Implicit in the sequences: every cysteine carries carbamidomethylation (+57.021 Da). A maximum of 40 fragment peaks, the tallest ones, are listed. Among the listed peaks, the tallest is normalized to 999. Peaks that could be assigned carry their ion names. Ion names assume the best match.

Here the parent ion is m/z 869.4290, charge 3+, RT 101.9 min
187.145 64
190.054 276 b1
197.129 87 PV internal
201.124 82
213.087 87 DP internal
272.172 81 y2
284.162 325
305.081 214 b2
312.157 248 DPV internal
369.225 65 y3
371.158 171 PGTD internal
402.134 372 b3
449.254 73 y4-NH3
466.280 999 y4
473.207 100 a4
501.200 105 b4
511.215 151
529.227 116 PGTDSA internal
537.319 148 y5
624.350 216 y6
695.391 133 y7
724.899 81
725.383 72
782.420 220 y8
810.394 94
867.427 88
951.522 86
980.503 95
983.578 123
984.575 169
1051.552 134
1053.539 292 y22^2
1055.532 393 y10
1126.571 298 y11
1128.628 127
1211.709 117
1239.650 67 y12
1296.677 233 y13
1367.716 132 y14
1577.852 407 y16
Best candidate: (ac)-M(ox)DPVPGTDSAPLAGLAWSSASAPPPR
Estimated confidence: very strong, 99%
Runners-up: none found
Formula: C114H176N30O38S
Calculated mass: 2605.2483 Da
Share of listed intensity explained: 75%
Measured neutral mass: 2605.265 Da

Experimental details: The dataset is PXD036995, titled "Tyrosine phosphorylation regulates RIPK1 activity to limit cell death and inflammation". Sample species: Homo sapiens. Experimental condition: strain: HEK293T; material: cells; genotype: overexpression of Flag-tagged human RIPK1; treatment: anti-Flag pull-down of Flag-RIPK1; extract: anti-Flag immunoprecipitate, in-gel tryptic digest. The proteins had been digested by trypsin. Mass spectrometer: Orbitrap Fusion. Fragmentation method: HCD.